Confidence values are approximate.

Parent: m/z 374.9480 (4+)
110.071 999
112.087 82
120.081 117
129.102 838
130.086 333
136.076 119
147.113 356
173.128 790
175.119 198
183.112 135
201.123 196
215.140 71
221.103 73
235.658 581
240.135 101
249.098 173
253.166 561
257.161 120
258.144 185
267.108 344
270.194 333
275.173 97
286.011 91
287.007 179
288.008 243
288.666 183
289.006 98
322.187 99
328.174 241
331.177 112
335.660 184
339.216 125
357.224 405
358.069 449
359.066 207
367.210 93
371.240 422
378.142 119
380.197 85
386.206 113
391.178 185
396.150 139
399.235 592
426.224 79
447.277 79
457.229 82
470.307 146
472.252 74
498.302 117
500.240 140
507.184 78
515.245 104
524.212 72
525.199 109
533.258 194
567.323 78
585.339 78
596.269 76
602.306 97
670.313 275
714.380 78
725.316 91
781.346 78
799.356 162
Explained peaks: 147.113 is y1, 275.173 is y2, 533.258 is y4, 670.313 is y5, 335.660 is y5(2+), 799.356 is y6, 500.240 is y8(2+), 270.194 is b2, 399.235 is b3, 498.302 is b4, 585.339 is b5, 129.102 is y1-18, 130.086 is y1-17, 257.161 is y2-18, 258.144 is y2-17, 386.206 is y3-18, 515.245 is y4-18, 781.346 is y6-18, 391.178 is y6-18(2+), 253.166 is b2-17, 567.323 is b5-18, 371.240 is a3, 470.307 is a4, 173.128 is internal SL-28, 183.112 is internal SL-18, 201.123 is internal SL, 249.098 is internal EH-18, 267.108 is internal EH, 378.142 is internal EHE-18, 396.150 is internal EHE, 472.252 is internal REVS, 524.212 is internal HEEQ, 110.071 is H immonium, 112.087 is R-17 immonium
Peptide call: LREVSLEHEEQK
Match probability: 0.99
Error: -0.1 ppm | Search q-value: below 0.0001 | Source protein: Citron Rho-interacting kinase (CIT, O14578) | Residues: 858-869 | Measured neutral mass: 1495.763 Da | Residues whose order the peaks leave open: L1-R2

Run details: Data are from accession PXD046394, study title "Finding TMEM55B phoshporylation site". This one is from Homo sapiens. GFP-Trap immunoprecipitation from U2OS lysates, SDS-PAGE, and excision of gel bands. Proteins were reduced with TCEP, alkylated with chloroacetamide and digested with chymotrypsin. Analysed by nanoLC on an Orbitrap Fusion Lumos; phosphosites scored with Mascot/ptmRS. Conditions of this sample: strain: U2OS; material: cells; genotype: TMEM55B wild type-GFP expression (adenovirus); treatment: sodium arsenite; dose: 300 µM; time: 2 h; extract: GFP pull-down, gel band, chymotrypsin digest. The instrument in this experiment was Orbitrap Fusion Lumos; ions were fragmented by HCD.